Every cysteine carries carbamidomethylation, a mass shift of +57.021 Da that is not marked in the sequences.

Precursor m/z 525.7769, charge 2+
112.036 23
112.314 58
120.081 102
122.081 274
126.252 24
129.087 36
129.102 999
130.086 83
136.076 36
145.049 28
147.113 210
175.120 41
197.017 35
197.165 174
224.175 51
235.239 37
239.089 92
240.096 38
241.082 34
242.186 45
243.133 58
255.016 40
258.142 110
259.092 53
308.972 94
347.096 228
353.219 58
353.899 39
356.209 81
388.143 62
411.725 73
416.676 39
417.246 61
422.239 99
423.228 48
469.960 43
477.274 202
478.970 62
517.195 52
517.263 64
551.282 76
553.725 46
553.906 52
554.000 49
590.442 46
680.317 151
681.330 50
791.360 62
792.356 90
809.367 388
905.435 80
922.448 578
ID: KLEQ[Deamidated]EFQK
P(correct): 0.95
Mods: deamidation on Q4; Chemical formula: C47H75N11O16; Precursor error: -0.1 ppm; Intensity explained: 54%; Protein match: Testis-expressed protein 2 (TEX2, Q8IWB9); Location: 1081-1088
Interpreted peaks: 147.113 [y1 +K]; 422.239 [y3 +FQ]; 551.282 [y4 +E]; 680.317 [y5 +Q[Deamidated]]; 809.367 [y6 +E]; 922.448 [y7 +L]; 242.186 [b2 +KL]; 129.102 [y1-H2O]; 130.086 [y1-NH3]; 258.142 [y2-NH3]; 791.360 [y6-H2O]; 224.175 [b2-H2O]; 353.219 [b3-H2O]; 517.263 [p-NH3(2+)]; 120.081 [imm(F)]

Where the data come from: The sample was prepared from Homo sapiens. Protease used: trypsin. Dissociation method: HCD.